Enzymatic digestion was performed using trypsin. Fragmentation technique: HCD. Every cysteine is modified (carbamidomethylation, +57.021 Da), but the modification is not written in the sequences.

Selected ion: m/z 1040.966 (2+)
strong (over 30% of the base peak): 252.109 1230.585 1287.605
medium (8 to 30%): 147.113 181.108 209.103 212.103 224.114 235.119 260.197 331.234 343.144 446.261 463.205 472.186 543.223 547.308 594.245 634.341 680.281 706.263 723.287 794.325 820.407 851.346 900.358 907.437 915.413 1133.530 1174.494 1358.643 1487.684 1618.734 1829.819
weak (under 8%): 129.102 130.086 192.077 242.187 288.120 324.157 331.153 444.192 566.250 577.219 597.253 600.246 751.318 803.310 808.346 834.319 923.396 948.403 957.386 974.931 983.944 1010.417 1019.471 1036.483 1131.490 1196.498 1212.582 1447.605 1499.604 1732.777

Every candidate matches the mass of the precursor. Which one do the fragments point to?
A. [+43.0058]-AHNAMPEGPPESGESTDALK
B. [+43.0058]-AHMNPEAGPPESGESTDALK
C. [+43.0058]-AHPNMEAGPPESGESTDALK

C - [+43.0058]-AHPNMEAGPPESGESTDALK. b and y ions matched to peaks: 21 for A, 25 for B and 27 for C.

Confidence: 99%
Ion assignments: y1-H2O 129.102, y1-NH3 130.086, y1 147.113, int PN 212.103, a2 224.114, int HP 235.119, y2-H2O 242.187, b2 252.109, y2 260.197, int TDA 288.120, int PPE 324.157, b3-H2O 331.153, y3 331.234, int PNM 343.144, y4 446.261, b4 463.205, int PNME 472.186, int PNMEA 543.223, y5 547.308, a5 566.250, b5-NH3 577.219, b5 594.245, int PPESGE 597.253, int PNMEAG 600.246, y6 634.341, b6-NH3 706.263, b6 723.287, b7 794.325, y8 820.407, b8-NH3 834.319, b8 851.346, y9 907.437, y18(2+) 915.413, b9 948.403, y19-H2O(2+) 974.931, y19(2+) 983.944, y10 1036.483, y11 1133.530, b11 1174.494, y12-H2O 1212.582, y12 1230.585, y13 1287.605, y14 1358.643, y15 1487.684, y16 1618.734, y17 1732.777, y18 1829.819